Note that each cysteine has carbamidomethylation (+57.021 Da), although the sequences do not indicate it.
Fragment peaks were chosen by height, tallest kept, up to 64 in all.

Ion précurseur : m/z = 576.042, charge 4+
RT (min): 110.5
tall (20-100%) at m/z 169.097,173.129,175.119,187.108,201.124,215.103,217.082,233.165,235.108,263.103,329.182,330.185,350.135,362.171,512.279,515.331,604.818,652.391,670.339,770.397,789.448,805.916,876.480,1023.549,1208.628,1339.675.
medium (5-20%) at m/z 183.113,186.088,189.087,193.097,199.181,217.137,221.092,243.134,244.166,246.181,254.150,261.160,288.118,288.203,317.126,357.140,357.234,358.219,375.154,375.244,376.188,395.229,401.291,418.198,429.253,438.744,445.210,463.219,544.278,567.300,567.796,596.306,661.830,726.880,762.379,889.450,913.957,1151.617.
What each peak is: 175.119: y1 +R | 288.203: y2 +I | 401.291: y3 +I | 515.331: y4 +N | 652.391: y5 +H | 789.448: y6 +H | 395.229: y6 2+ | 876.480: y7 +S | 438.744: y7 2+ | 1023.549: y8 +F | 512.279: y8 2+ | 1151.617: y9 +Q | 1208.628: y10 +G | 604.818: y10 2+ | 1339.675: y11 +M | 670.339: y11 2+ | 726.880: y12 2+ +I | 770.397: y13 2+ +S | 805.916: y14 2+ +A | 913.957: y16 2+ +SE | 215.103: b2 +VD | 362.171: b3 +F | 567.300: y9-H2O 2+ | 567.796: y9-NH3 2+ | 596.306: y10-NH3 2+ | 661.830: y11-NH3 2+ | 544.278: b5-H2O | 187.108: a2 | 173.129: LS-CO internal | 183.113: LS-H2O internal | 186.088: GQ internal | 189.087: SE-CO internal | 201.124: LS internal | 217.082: SE internal | 233.165: FL-CO internal | 235.108: FS internal | 261.160: FL internal | 263.103: DF internal | 288.118: SEA internal | 317.126: MGQ internal | 375.154: SEAS internal | 376.188: DFL internal | 463.219: DFLS internal
Sequences that fit:
  VDFLSEASIMGQFSHHNIIR (prob. 99%)
Mods: none
Calculated monoisotopic mass: 2300.1372 Da
Bond coverage: 17 of 19
Protein: Ephrin type-A receptor 2 (Epha2, Q03145)
Protein positions: 659-678
Protein's organism: Mus musculus
Neutral mass: 2300.139 Da

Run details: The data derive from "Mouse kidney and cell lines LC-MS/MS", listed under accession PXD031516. Species of origin: Mus musculus. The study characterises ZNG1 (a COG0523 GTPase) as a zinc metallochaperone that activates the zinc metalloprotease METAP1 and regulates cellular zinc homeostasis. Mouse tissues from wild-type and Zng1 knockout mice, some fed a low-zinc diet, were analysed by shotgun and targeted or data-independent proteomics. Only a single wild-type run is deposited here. Experimental condition: genotype: wild type. Proteins were proteolysed with trypsin. The peptide ions were fragmented by HCD.